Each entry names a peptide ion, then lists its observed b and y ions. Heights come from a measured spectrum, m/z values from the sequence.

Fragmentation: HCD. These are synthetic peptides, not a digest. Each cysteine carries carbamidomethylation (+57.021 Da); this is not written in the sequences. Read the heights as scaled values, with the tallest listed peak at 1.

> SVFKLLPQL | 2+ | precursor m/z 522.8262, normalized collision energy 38
(132.102,0.276) (y1)
(187.108,0.486) (b2)
(260.160,0.156) (y2)
(334.176,0.121) (b3)
(357.213,1.000) (y3)
(462.271,0.136) (b4)
(470.297,0.090) (y4)
(575.355,0.663) (b5)
(688.439,0.578) (b6)
(711.476,0.032) (y6)
(785.492,0.065) (b7)
(858.545,0.077) (y7)
(913.551,0.028) (b8)

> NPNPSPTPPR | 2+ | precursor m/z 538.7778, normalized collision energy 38
(175.119,0.205) (y1)
(212.103,0.549) (b2)
(272.172,0.036) (y2)
(284.166,0.162) (y5++)
(326.146,0.088) (b3)
(369.224,0.300) (y3)
(376.208,0.067) (y7++)
(470.272,0.050) (y4)
(567.325,0.495) (y5)
(654.357,0.157) (y6)
(751.410,1.000) (y7)
(865.453,0.119) (y8)

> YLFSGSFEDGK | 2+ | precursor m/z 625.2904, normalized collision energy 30
(147.113,0.204) (y1)
(204.134,0.115) (y2)
(277.155,0.763) (b2)
(319.161,0.116) (y3)
(424.223,0.072) (b3)
(448.204,0.081) (y4)
(487.217,0.044) (y9++)
(511.255,0.042) (b4)
(543.759,0.041) (y10++)
(595.272,0.088) (y5)
(682.304,0.071) (y6)
(739.326,0.325) (y7)
(826.358,0.511) (y8)
(973.426,1.000) (y9)
(1086.510,0.116) (y10)

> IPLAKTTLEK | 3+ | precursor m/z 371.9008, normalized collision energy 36
(147.113,0.955) (y1)
(211.144,1.000) (b2)
(276.155,0.617) (y2)
(360.219,0.140) (y6++)
(389.239,0.542) (y3)
(395.737,0.147) (y7++)
(452.279,0.113) (y8++)
(490.287,0.658) (y4)
(500.806,0.027) (y9++)
(591.335,0.951) (y5)
(719.430,0.402) (y6)
(725.456,0.033) (b7)
(790.467,0.772) (y7)
(903.551,0.198) (y8)

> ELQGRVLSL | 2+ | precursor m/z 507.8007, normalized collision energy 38
(132.102,0.628) (y1)
(219.134,0.841) (y2)
(243.134,0.097) (b2)
(292.661,0.003) (b5++)
(332.218,0.028) (y3)
(371.193,0.024) (b3)
(386.737,0.006) (y7++)
(431.286,0.007) (y4)
(442.253,0.008) (b8++)
(584.315,0.196) (b5)
(587.388,0.054) (y5)
(644.409,1.000) (y6)
(683.383,0.112) (b6)
(772.468,0.979) (y7)
(796.468,0.086) (b7)
(883.500,0.036) (b8)
(885.552,0.035) (y8)

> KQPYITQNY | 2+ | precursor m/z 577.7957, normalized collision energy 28
(182.081,0.470) (y1)
(257.161,0.336) (b2)
(296.124,0.795) (y2)
(354.214,0.055) (b3)
(366.208,0.081) (b6++)
(424.183,0.156) (y3)
(430.237,0.027) (b7++)
(487.259,0.113) (b8++)
(517.277,0.263) (b4)
(525.230,0.294) (y4)
(630.361,1.000) (b5)
(638.314,0.054) (y5)
(731.409,0.357) (b6)
(859.467,0.614) (b7)
(898.430,0.458) (y7)
(973.510,0.403) (b8)

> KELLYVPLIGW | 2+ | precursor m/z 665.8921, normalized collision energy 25
(205.097,0.393) (y1)
(258.145,0.015) (b2)
(262.119,1.000) (y2)
(371.229,0.031) (b3)
(375.203,0.187) (y3)
(422.252,0.114) (b7++)
(478.794,0.029) (b8++)
(484.313,0.074) (b4)
(488.287,0.010) (y4)
(535.336,0.022) (b9++)
(563.847,0.024) (b10++)
(585.340,0.639) (y5)
(647.376,0.215) (b5)
(684.408,0.210) (y6)
(746.445,0.719) (b6)
(843.497,0.025) (b7)
(847.471,0.022) (y7)
(956.582,0.634) (b8)
(960.555,0.008) (y8)
(1069.666,0.930) (b9)
(1126.687,0.399) (b10)

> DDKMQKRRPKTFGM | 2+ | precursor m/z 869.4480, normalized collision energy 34
(150.058,0.014) (y1)
(359.156,0.016) (b3)
(490.197,0.020) (b4)
(618.255,0.019) (b5)
(642.354,0.019) (b10++)
(680.344,0.080) (y6)
(690.374,0.027) (y11++)
(754.421,1.000) (y12++)
(794.922,0.075) (b13++)
(811.935,0.379) (y13++)
(836.445,0.048) (y7)
(902.451,0.027) (b7)
(1058.552,0.020) (b8)

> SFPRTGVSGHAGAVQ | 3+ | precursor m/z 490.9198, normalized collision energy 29
(147.076,0.417) (y1)
(235.108,0.097) (b2)
(246.145,0.041) (y2)
(374.203,0.006) (y4)
(445.241,0.010) (y5)
(513.759,0.128) (b10++)
(549.278,0.130) (b11++)
(570.299,0.010) (y12++)
(577.789,0.468) (b12++)
(582.299,0.005) (y6)
(589.309,0.005) (b5)
(613.307,1.000) (b13++)
(618.826,0.500) (y13++)
(646.331,0.012) (b6)
(662.841,0.221) (b14++)
(692.360,0.006) (y14++)
(726.353,0.016) (y8)
(745.399,0.017) (b7)
(832.431,0.007) (b8)
(889.453,0.026) (b9)
(1026.512,0.016) (b10)

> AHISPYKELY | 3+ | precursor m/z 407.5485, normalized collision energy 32
(182.081,0.698) (y1)
(209.103,1.000) (b2)
(295.165,0.043) (y2)
(322.187,0.427) (b3)
(399.219,0.031) (b7++)
(409.219,0.526) (b4)
(463.740,0.049) (b8++)
(506.272,0.106) (b5)
(552.303,0.163) (y4)
(669.336,0.145) (b6)
(715.366,0.032) (y5)
(797.430,0.027) (b7)